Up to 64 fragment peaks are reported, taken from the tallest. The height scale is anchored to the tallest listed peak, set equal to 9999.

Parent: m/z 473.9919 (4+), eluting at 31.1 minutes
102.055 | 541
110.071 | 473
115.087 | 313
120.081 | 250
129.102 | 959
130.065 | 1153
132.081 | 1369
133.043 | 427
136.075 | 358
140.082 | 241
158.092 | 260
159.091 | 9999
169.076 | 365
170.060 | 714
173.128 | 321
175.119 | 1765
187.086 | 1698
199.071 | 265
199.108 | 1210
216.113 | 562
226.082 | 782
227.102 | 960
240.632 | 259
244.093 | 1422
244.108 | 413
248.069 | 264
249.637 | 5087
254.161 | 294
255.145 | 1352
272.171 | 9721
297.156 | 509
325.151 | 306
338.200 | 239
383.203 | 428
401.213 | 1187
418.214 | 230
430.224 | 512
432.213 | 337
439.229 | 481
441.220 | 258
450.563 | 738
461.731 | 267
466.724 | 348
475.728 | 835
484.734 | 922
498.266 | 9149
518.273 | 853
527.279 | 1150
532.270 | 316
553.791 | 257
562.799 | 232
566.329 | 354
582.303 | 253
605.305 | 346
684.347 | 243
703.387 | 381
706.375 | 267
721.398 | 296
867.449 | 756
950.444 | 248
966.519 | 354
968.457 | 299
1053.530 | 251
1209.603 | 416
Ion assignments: 175.119 -> y1 +R | 272.171 -> y2 +P | 401.213 -> y3 +E | 498.266 -> y4 +P | 249.637 -> y4++ | 684.347 -> y5 +W | 244.093 -> b2 +EN | 721.398 -> b6 | 441.220 -> b7++ +C[Carbamidomethyl] | 968.457 -> b8 +S | 484.734 -> b8++ | 1209.603 -> b11 +IAG | 605.305 -> b11++ | 158.092 -> y1-NH3 | 254.161 -> y2-H2O | 255.145 -> y2-NH3 | 383.203 -> y3-H2O | 240.632 -> y4-H2O++ | 226.082 -> b2-H2O | 325.151 -> b3-H2O | 566.329 -> b5-H2O | 703.387 -> b6-H2O | 432.213 -> b7-H2O++ | 950.444 -> b8-H2O | 475.728 -> b8-H2O++ | 532.270 -> b9-H2O++ | 102.055 -> a1 | 199.108 -> internal-PE-CO | 216.113 -> internal-GW-CO | 227.102 -> internal-PE | 244.108 -> internal-GW | 248.069 -> internal-C[Carbamidomethyl]S | 110.071 -> imm H | 133.043 -> imm C(cam) | 159.091 -> imm W
Proposed peptide: ENVKLHC[Carbamidomethyl]SIAGWPEPR, probability 0.99
Modifications: carbamidomethylation on C7; Elemental formula: C83H129N25O24S; Precursor mass error: +1.2 ppm; Bonds covered: 9 of 15; Source protein: Myomesin-1 (MYOM1, P52179); Organism: Homo sapiens; Observed mass: 1891.938 Da

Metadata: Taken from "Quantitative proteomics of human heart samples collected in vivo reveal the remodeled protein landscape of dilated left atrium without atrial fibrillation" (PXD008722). Sample from Homo sapiens. Protease used: trypsin. Fragmentation by HCD; spectra measured on Q Exactive.